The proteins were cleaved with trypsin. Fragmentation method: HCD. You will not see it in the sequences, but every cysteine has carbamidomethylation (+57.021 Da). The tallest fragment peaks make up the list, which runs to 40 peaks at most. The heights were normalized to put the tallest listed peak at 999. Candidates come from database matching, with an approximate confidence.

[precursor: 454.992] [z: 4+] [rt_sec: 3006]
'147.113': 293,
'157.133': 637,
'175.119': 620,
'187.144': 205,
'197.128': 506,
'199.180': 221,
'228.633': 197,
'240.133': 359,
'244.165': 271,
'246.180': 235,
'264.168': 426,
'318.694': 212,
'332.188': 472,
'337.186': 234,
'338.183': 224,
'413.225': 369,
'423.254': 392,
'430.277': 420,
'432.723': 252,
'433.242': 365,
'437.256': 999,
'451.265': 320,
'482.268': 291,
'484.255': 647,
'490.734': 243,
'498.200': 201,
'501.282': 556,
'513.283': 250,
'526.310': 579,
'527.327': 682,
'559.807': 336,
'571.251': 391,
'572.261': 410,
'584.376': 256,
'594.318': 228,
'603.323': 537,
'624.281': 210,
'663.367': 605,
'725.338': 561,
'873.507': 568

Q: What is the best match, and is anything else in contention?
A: (-17.03)-QKPFQSGSTPLHLTHR - 99%

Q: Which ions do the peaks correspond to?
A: 175.119: y1, 240.133: b2, 332.188: y5^2, 337.186: b3, 413.225: y3, 437.256: y7^2, 484.255: b4, 501.282: int(KPFQ), 526.310: y4, 559.807: y10^2, 594.318: y11-18^2, 603.323: y11^2, 663.367: y5, 873.507: y7

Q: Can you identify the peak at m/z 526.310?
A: Ion y4 is the peak at m/z 526.310: the last 4 residues (LTHR), charge 1+.

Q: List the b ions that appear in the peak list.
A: b2, b3 and b4.

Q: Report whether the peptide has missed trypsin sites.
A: No site was missed.